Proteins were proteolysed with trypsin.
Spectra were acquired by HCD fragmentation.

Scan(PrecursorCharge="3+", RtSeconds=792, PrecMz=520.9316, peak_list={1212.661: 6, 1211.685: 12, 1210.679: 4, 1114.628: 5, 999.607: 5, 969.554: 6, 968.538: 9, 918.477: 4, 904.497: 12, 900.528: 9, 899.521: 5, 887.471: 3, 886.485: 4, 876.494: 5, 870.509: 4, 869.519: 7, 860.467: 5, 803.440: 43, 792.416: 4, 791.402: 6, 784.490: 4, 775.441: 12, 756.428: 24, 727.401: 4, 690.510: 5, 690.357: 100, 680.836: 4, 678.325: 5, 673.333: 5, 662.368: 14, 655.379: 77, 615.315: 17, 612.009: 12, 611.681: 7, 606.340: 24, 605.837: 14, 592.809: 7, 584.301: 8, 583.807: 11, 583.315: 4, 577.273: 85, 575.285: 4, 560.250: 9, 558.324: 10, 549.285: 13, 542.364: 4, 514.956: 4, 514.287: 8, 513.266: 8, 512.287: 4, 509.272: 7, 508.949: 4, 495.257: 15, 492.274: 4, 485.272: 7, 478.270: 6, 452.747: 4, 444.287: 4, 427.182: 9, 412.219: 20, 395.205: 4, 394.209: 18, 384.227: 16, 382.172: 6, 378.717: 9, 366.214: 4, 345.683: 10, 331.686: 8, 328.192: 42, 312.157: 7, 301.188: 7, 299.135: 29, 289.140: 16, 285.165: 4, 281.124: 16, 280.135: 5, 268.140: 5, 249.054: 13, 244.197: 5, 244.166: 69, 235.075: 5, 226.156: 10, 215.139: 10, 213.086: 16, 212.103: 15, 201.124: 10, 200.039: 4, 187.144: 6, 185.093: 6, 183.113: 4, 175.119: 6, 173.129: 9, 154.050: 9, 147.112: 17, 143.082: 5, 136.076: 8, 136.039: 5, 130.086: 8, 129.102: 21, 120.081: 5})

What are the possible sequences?
ISMPDVDLNM(ox)KGPK
Estimated probability: 0.99
Close rivals: none

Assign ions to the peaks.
{"y1-H2O": 129.102, "y1-NH3": 130.086, "y1": 147.112, "a2": 173.129, "b2-H2O": 183.113, "b2": 201.124, "y2-H2O": 226.156, "y2": 244.166, "y3": 301.188, "int PDV": 312.157, "y6^2+": 345.683, "int PDVD": 427.182, "y9^2+": 509.272, "y11-CH4SO^2+": 583.315, "y11^2+": 615.315, "y6-NH3": 673.333, "y12^2+": 680.836, "y6": 690.357, "y7": 803.440, "y8": 918.477}

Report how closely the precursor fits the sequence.
Error +2.7 ppm vs. calculated m/z 520.9302.

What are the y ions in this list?
y1, y2, y3, y6, y7, y8, y9, y11 and y12.

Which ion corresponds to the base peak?
You are looking at y6 at m/z 690.357, which corresponds to the last 6 residues (NMKGPK), charge 1+.